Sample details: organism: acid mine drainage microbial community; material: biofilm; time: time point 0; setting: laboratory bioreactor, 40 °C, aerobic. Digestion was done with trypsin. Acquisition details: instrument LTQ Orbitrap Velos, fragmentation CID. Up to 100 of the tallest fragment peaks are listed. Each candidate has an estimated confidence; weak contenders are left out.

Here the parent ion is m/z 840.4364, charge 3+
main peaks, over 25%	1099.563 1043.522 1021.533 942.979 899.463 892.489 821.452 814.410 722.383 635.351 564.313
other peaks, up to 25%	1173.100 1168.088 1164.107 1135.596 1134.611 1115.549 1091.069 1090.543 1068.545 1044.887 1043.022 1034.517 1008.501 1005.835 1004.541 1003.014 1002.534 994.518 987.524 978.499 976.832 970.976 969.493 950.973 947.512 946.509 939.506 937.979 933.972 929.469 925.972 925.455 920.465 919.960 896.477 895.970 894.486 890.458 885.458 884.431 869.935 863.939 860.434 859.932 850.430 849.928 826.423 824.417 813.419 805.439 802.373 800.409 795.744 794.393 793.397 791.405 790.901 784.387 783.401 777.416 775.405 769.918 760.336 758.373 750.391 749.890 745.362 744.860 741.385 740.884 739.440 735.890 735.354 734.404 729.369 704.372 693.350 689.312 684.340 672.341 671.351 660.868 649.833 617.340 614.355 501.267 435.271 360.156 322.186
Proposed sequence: LAAQ[+0.9840]MGRPLPFDSLEAVSAEIFR
Chance of being right: 0.45
Close rivals: something else (0.55)
Precursor neutral mass: 2518.287 Da
Peak annotations:
ion	m/z
y2+	322.186
y3+	435.271
y4+	564.313
y5+	635.351
y6+	722.383
y7+	821.452
y8+	892.489
y9+	1021.533
y10+	1134.611
y14++	790.901
y16++	895.970
y18++	1002.534
y21++	1168.088
b7+	729.369
b8+	826.423
b9+	939.506
b12++	649.833
b13++	693.350
b14++	749.890
b15++	814.410
b16++	849.928
b17++	899.463
b18++	942.979
b19++	978.499
b20++	1043.022
b21++	1099.563
b22++	1173.100
y5-H2O+	617.340
y6-H2O+	704.372
b13-H2O++	684.340
b14-H2O++	740.884
b17-H2O++	890.458
b18-H2O++	933.972
b19-H2O++	969.493
PFD internal	360.156
PFDSLE internal	689.312
b14-H2O++ M+1	741.385
b14++ M+1	750.391
y14++ M+1	791.405
b16++ M+1	850.430
y16++ M+1	896.477
b20++ M+1	1043.522